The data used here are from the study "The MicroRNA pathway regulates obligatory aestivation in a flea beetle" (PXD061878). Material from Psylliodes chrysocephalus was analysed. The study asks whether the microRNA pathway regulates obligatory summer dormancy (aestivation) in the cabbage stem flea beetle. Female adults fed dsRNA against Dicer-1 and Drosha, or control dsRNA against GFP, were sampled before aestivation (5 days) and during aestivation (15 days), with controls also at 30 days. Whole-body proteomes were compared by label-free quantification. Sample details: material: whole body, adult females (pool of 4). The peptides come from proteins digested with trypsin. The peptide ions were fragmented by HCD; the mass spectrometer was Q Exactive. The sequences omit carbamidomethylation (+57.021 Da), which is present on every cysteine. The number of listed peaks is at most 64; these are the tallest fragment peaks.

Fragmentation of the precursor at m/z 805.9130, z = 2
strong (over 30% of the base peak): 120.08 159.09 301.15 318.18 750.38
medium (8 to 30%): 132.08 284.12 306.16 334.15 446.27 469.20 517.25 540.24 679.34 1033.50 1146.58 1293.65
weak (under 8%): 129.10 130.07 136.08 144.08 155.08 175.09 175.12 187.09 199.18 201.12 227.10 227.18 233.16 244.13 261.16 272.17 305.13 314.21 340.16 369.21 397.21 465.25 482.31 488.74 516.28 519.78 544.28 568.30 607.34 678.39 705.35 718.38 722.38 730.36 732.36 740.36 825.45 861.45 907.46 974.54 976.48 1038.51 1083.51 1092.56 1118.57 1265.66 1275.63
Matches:
1. APGGQEPLPEGLFWL [confident, 98%]
Chemical formula: C77H111N17O21
Calculated mass: 1609.8140 Da
Bond coverage: 7 of 14
Source protein: Citrate synthase (PSYICH_LOCUS8557, A0A9P0CYN4)
Protein positions: 111-125
Organism: Psylliodes chrysocephalus
Measured neutral mass: 1609.811 Da
Explained peaks: y2 at 318.18 | y3 at 465.25 | y7 at 861.45 | y8 at 974.54 | b6 at 540.24 | b8 at 750.38 | b10 at 976.48 | b11 at 1033.50 | b12 at 1146.58 | b13 at 1293.65 | b8-18 at 732.36 | b13-18 at 1275.63 | a8 at 722.38 | a13 at 1265.66 | int PG at 155.08 | int EP at 227.10 | int LF-28 at 233.16 | int LF at 261.16 | int PEG at 284.12 | int FW-28 at 306.16 | int FW at 334.15 | int PGGQ at 340.16 | int LPEG at 397.21 | int PGGQE at 469.20 | int PEGLF at 544.28 | int PLPEGL at 607.34 | int PEGLFW at 730.36 | imm(F) at 120.08 | imm(W) at 159.09